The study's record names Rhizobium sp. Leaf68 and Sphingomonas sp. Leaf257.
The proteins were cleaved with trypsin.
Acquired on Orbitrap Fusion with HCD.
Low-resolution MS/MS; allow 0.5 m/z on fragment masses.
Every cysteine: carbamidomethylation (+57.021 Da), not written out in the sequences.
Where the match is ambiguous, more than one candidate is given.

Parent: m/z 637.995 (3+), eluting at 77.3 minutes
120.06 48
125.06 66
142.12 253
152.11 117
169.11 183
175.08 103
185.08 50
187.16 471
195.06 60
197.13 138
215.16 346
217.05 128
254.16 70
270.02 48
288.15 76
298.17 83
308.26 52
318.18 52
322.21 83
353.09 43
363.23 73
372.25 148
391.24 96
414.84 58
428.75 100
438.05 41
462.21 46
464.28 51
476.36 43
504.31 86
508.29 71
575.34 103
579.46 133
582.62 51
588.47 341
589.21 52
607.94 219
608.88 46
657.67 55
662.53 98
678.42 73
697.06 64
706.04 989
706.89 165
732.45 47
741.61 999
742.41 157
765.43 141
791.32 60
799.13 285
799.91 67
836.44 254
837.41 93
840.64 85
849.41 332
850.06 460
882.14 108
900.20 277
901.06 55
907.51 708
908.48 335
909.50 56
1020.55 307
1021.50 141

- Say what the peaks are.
  * 175.08 = y1 +R
* 322.21 = y2 +F
* 508.29 = y3 +W
* 765.43 = y5 +EQ
* 836.44 = y6 +A
* 907.51 = y7 +A
* 1020.55 = y8 +I
* 579.46 = y9++ +H
* 607.94 = y10++ +G
* 706.04 = y12++ +PV
* 741.61 = y13++ +A
* 799.13 = y14++ +D
* 849.41 = y15++ +T
* 900.20 = y16++ +T
* 215.16 = b2 +LT
* 697.06 = y12-H2O++
* 732.45 = y13-H2O++
* 840.64 = y15-H2O++
* 197.13 = b2-H2O
* 298.17 = b3-H2O
* 187.16 = a2
* 288.15 = a3
* 120.06 = imm F
* 837.41 = y6 iso1
* 908.48 = y7 iso1
* 1021.50 = y8 iso1

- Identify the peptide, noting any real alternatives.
  LTTDAPVGHIAAEQWFR
Certainty: high, 99%

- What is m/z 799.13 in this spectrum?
  The ion y14++ accounts for m/z 799.13: the last 14 residues (DAPVGHIAAEQWFR), charge 2+.

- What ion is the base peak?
  The signal at m/z 741.61 is annotated y13++: the last 13 residues (APVGHIAAEQWFR), charge 2+.

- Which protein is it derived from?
  Glucoamylase (NS258_12595, A0A147J7D5, Sphingomonas sanguinis), residues 153 to 169 (other genes whose proteins hold it: 4).

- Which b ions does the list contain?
  b2.